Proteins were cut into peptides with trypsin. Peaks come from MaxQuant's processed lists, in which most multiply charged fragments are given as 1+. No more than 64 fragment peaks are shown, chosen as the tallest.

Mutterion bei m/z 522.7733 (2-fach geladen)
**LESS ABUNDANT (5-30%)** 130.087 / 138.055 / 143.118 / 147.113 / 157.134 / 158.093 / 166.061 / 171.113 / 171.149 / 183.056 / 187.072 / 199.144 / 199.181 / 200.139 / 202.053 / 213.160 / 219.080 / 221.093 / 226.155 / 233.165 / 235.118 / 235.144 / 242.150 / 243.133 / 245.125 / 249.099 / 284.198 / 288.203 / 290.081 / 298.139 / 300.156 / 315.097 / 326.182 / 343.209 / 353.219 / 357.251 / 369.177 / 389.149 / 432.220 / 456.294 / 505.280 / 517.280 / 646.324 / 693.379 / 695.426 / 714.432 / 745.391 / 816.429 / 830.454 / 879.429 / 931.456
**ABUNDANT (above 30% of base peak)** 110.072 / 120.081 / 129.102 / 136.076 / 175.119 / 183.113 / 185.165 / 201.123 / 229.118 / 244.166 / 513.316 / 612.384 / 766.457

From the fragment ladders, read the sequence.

Precursor at m/z 522.7733 and 2+, hence neutral mass 1043.532 Da.

y ions in order from the C-terminus, measured from water plus a proton (19.018):
y1 147.113: +128.095 = K
y2 244.166: +97.053 = P
y3 357.251: +113.085 = L/I
y4 517.280: +160.029 = C(+57.02)
y5 646.324: +129.044 = E
y6 745.391: +99.067 = V
y7 816.429: +71.038 = A
y8 931.456: +115.027 = D
Going from the last y ion to the whole peptide (MH+): 113.08 = L/I

Here is the b series, read from the N-terminus and starting from a proton (1.007):
b2 229.118: +228.111 = maybe D + L/I, or E + V, or M + P; order not shown
b3 300.156: +71.038 = A

Spectrum assigned to LDAVEC(+57.02)LPK (calc. 1043.532 Da). Caveat: nothing in these steps tells L from I.

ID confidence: 99%
Labelled peaks: 129.10 -> y1-H2O, 130.09 -> y1-NH3, 147.11 -> y1, 201.12 -> a2, 226.16 -> y2-H2O, 229.12 -> b2, 244.17 -> y2, 300.16 -> b3, 357.25 -> y3, 389.15 -> internal VEC(+57.02), 517.28 -> y4, 646.32 -> y5, 745.39 -> y6, 816.43 -> y7, 931.46 -> y8